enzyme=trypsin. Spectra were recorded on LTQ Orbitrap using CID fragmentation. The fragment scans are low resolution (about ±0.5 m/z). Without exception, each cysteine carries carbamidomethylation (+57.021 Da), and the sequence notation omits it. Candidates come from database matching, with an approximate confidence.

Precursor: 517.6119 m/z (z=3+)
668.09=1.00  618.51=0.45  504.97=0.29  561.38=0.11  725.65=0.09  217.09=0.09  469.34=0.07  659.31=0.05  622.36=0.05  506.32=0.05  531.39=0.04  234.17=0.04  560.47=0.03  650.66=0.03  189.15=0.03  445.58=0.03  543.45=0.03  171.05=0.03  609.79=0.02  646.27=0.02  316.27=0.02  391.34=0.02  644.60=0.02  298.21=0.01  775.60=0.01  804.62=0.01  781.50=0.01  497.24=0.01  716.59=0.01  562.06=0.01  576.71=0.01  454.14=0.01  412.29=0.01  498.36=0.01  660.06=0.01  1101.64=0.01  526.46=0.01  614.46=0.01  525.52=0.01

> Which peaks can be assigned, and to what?
m/z 234.17: y2
m/z 531.39: y5
m/z 781.50: y7
m/z 469.34: y9++
m/z 504.97: y10++
m/z 561.38: y11++
m/z 618.51: y12++
m/z 668.09: y13++
m/z 725.65: y14++
m/z 217.09: b2
m/z 543.45: b5
m/z 650.66: b13-H2O++
m/z 189.15: a2

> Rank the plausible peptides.
TDVNIAGVHIPAESK
Probability correct: 99%

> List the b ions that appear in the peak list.
b2 and b5.

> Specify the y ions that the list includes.
y2, y5, y7, y9, y10, y11, y12, y13 and y14.

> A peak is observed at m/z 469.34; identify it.
The signal at m/z 469.34 is annotated y9++: the last 9 residues (GVHIPAESK), charge 2+.

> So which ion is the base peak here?
m/z 668.09 is identified as y13++, representing the last 13 residues (VNIAGVHIPAESK), charge 2+.